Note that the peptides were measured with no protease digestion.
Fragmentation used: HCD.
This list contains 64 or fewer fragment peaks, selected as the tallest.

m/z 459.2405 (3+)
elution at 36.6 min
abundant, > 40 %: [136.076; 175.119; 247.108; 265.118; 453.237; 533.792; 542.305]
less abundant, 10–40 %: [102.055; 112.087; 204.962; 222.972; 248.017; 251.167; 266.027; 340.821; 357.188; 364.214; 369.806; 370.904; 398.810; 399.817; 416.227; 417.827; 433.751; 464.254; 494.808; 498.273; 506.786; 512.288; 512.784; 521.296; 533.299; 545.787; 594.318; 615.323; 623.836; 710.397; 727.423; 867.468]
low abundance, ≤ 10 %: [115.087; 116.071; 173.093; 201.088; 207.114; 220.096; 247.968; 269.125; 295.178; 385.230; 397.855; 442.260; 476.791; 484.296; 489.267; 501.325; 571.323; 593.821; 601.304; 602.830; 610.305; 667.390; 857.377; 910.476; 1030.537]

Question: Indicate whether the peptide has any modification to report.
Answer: No modification to report.

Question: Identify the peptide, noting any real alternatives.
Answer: EYAERPEVARR, probability 0.99

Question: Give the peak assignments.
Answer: 102.055 is a1, 112.087 is immonium R-NH3, 136.076 is immonium Y, 173.093 is internal-AE-CO, 175.119 is y1, 201.088 is internal-AE, 251.167 is y4^2+, 265.118 is a2, 357.188 is internal-AER, 364.214 is y6^2+, 385.230 is y3-NH3, 416.227 is y10^3+, 433.751 is y7-NH3^2+, 453.237 is prec-H2O^3+, 484.296 is y4-NH3, 498.273 is y8-NH3^2+, 501.325 is y4, 506.786 is y8^2+, 533.299 is y9-H2O^2+, 533.792 is y9-NH3^2+, 542.305 is y9^2+, 601.304 is b10^2+, 615.323 is y10-NH3^2+, 623.836 is y10^2+, 710.397 is y6-NH3, 727.423 is y6, 857.377 is b7-H2O